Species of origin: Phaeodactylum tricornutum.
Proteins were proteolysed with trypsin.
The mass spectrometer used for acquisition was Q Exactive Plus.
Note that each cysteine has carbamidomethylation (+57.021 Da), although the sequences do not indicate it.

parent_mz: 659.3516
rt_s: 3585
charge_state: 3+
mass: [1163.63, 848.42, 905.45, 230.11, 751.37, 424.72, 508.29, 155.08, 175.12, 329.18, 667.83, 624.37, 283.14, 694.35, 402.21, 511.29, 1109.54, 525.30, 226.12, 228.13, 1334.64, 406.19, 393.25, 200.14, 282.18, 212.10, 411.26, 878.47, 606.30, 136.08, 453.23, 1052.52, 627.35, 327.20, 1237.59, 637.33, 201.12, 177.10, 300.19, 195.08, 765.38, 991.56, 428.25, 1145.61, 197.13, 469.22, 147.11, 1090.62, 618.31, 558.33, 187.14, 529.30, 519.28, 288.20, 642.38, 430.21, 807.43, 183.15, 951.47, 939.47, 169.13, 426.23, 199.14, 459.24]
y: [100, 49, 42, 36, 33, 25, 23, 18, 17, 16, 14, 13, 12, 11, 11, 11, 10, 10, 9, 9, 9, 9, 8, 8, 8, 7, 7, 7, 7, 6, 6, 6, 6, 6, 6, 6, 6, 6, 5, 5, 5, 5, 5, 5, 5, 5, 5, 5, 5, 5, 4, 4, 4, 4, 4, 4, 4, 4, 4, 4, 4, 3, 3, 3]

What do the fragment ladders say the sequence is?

The precursor m/z of 659.3516 at charge 3+ translates to a neutral mass of 1975.033 Da.

The y series is read from the C-terminus and starts from water plus a proton (19.018):
y1 175.12: +156.10 = R
y2 288.20: +113.08 = L/I
y4 508.29: +220.09 = perhaps G + Y (order unknown)
y5 637.33: +129.04 = E
y6 694.35: +57.02 = G
y7 751.37: +57.02 = G
y8 848.42: +97.05 = P
y9 905.45: +57.03 = G
y10 1052.52: +147.07 = F
y11 1109.54: +57.02 = G
y(n) 1237.59: +128.05 = perhaps Q, or A + G (order unknown)
y(n) 1334.64: +97.05 = P
Gap from the last y ion to MH+: 641.40 = a stretch that the mass alone does not identify

With a proton (1.007) as the starting point, the b ladder from the N-terminus reads:
b2 230.11: +229.10 = perhaps Q + T (order unknown)
b3 329.18: +99.07 = V
b4 428.25: +99.07 = V
b5 529.30: +101.05 = T
b6 642.38: +113.08 = L/I

Combined: <229.10>VVTLP<128.05>GFGPGGE<220.09>LR. These steps give only the mass of each gap. Leu and Ile weigh the same, so both are written L.

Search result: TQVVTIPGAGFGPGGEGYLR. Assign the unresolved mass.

229.10 Da is TQ, whose residues add up to 229.106.
128.05 Da is GA, whose residues add up to 128.059.
220.09 Da is GY, whose residues add up to 220.085.
The peptide's calculated mass is 1975.016 Da.

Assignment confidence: 90%
Assigned peaks: 175.12: y1 +R; 288.20: y2 +L; 508.29: y4 +GY; 637.33: y5 +E; 694.35: y6 +G; 751.37: y7 +G; 848.42: y8 +P; 424.72: y8++; 905.45: y9 +G; 453.23: y9++; 1052.52: y10 +F; 1109.54: y11 +G; 1237.59: y13 +GA; 1334.64: y14 +P; 667.83: y14++; 230.11: b2 +TQ; 329.18: b3 +V; 428.25: b4 +V; 529.30: b5 +T; 642.38: b6 +I; 212.10: b2-H2O; 511.29: b5-H2O; 624.37: b6-H2O; 155.08: int. PG; 199.14: int. VV; 200.14: int. QV-CO; 201.12: int. VT; 226.12: int. PGA; 228.13: int. QV; 282.18: int. VVT-H2O; 283.14: int. PGAG; 300.19: int. VVT; 327.20: int. QVV; 411.26: int. VTIP; 430.21: int. PGAGF; 136.08: imm Y